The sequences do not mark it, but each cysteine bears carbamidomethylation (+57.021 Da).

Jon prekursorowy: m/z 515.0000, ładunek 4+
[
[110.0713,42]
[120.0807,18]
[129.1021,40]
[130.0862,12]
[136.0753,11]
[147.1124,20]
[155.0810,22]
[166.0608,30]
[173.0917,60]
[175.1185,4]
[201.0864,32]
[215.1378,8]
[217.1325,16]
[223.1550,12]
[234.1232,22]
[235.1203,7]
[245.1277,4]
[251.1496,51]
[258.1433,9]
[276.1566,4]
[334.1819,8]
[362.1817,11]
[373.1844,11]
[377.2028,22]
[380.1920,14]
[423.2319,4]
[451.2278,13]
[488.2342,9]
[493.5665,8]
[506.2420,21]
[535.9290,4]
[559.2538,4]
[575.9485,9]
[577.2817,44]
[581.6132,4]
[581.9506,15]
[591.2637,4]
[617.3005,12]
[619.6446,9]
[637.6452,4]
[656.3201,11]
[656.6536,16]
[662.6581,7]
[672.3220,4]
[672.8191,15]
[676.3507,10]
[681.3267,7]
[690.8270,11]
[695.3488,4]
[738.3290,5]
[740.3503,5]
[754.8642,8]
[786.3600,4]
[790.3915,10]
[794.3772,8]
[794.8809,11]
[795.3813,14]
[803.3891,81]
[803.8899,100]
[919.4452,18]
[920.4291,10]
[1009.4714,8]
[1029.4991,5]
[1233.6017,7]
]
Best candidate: AEIHPFQGEKENVAETEK with an M+1 precursor [good, 90%]
Modified residues: none; Elemental formula: C89H138N24O32; Calculated mass: 2054.9909 Da; Matched intensity: 81%; Backbone bonds with an ion: 15 of 17; From protein: Protein MGARP (MGARP, Q8TDB4); Protein's organism: Homo sapiens; Neutral mass: 2055.971 Da (M+1 peak)
Marked peaks:
mz,ion
803.8899,y14^2 isotope
803.3891,y14^2
173.0917,a2
251.1496,int. IH
577.2817,y5
110.0713,immonium H
129.1021,y1-H2O
201.0864,b2
377.2028,y3
506.2420,y4
147.1124,y1
120.0807,immonium F
919.4452,y8
217.1325,int. PF-CO
672.8191,y12-NH3^2
581.9506,y15^3 isotope
380.1920,int. EIH
795.3813,y14-NH3^2 isotope
451.2278,b4
223.1550,int. IH-CO
617.3005,y11^2
130.0862,y1-NH3
373.1844,int. PFQ
690.8270,b12^2
362.1817,int. EIH-H2O
794.8809,y14-NH3^2
790.3915,y7
676.3507,y6
258.1433,y2-H2O
488.2342,y4-H2O
754.8642,y13^2
1009.4714,b9
794.3772,y14-H2O^2
681.3267,y12^2
1233.6017,y11
235.1203,int. HP
276.1566,y2
559.2538,int. PFQGE
423.2319,a4
581.6132,y15^3
672.3220,y12-H2O^2
535.9290,y14^3
245.1277,int. PF
695.3488,b6

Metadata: The material is from Homo sapiens. Enzyme used for proteolysis: trypsin. Tandem mass spectra were obtained by HCD.